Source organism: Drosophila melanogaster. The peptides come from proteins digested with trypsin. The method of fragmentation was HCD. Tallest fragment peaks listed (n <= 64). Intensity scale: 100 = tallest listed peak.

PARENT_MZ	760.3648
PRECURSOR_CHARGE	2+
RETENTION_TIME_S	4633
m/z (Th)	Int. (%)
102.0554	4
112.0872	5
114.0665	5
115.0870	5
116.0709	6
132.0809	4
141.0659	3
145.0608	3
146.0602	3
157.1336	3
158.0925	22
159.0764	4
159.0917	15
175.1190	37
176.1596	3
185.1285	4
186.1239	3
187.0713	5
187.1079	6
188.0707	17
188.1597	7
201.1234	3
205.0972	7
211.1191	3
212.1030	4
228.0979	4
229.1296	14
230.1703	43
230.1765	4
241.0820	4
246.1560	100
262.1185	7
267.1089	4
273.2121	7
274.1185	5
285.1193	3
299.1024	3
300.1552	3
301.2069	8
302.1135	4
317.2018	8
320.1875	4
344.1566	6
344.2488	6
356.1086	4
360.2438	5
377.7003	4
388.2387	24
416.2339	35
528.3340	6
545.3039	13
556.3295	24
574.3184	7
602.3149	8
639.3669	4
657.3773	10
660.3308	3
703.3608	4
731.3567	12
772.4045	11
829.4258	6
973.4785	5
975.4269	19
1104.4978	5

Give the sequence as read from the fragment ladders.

The precursor sits at m/z 760.3648 with charge 2+, so the neutral mass is 1518.715 Da.

The y ladder begins at 19.018 (water plus a proton) and is read from the C-terminus:
y1 175.1190: +156.1012 = R
y2 246.1560: +71.0370 = A
y 545.3039: +299.1479 = a gap that fits L/I + W (order open)
y 660.3308: +115.0269 = D
y 1104.4978: +444.1670 = a gap that this step does not resolve
Taking the last y ion from MH+ leaves 415.22 = a gap that fits W, or A + D, or E + G, after taking off the terminal +229.16 (order open)

b series, read from the N-terminus, beginning at a proton (1.007):
b1 301.2069: +300.1996 = A with the terminal +229.16
b2 416.2339: +115.0270 = D
b3 602.3149: +186.0810 = W
b4 731.3567: +129.0418 = E
b6 975.4269: +244.0702 = a gap that fits D + E, or M(+15.99) + P (order open)

Given the precursor mass, the b ion at 731.3567 and the y ion at 660.3308 break bonds that are 129.04 apart: E

What the steps support is (+229.16)-ADWEED<299.1479>AR; they leave the rest open.

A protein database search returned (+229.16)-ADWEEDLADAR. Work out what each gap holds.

LAD accounts for the 299.1479 gap (calc. 299.148).
Its calculated mass is 1518.715 Da, and the precursor gives 1518.715.

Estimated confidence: very strong
Peak identities: 102.06 E immonium; 112.09 R-NH3 immonium; 157.13 internal-LA-CO; 158.09 y(1)-NH3; 159.08 internal-AD-CO; 159.09 W immonium; 175.12 y(1); 185.13 internal-LA; 187.07 internal-AD; 229.13 y(2)-NH3; 230.17 tag ion; 246.16 y(2); 273.21 a(1); 274.12 internal-DW-CO; 300.16 internal-DLA; 301.21 b(1); 302.11 internal-DW; 344.16 y(3)-NH3; 388.24 a(2); 416.23 b(2); 545.30 y(5); 574.32 a(3); 602.31 b(3); 660.33 y(6); 703.36 a(4); 731.36 b(4); 975.43 b(6); 1104.50 y(9)